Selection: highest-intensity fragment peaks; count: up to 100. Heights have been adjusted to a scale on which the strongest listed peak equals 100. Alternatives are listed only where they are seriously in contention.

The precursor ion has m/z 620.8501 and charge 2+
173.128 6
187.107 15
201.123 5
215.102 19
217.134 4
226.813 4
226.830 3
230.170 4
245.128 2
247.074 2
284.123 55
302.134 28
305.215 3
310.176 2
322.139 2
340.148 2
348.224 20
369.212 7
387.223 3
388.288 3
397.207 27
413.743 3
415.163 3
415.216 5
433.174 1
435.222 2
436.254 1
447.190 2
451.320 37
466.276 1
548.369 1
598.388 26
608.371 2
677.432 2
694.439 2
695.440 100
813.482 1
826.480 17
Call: DVSIMPFK[+304.2071] (near certain)
Modifications: a TMTpro tag on K8
Calculated mass: 1239.6858 Da
Mass error: -0.1 ppm
Intensity explained: 85%
Backbone bonds with an ion: 6 of 7
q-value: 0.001
Peak annotations:
int(SI-CO)	173.128
a2	187.107
int(SI)	201.123
b2	215.102
int(PF-CO)	217.134
int(PF)	245.128
b3-H2O	284.123
b3	302.134
whole tag	305.215
a4	387.223
b4-H2O	397.207
y4²⁺	413.743
b4	415.216
y1	451.320
y2	598.388
y3-H2O	677.432
y3	695.440
y4	826.480

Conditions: The protein sample was treated with trypsin for digestion. MS instrument: Orbitrap Fusion Lumos.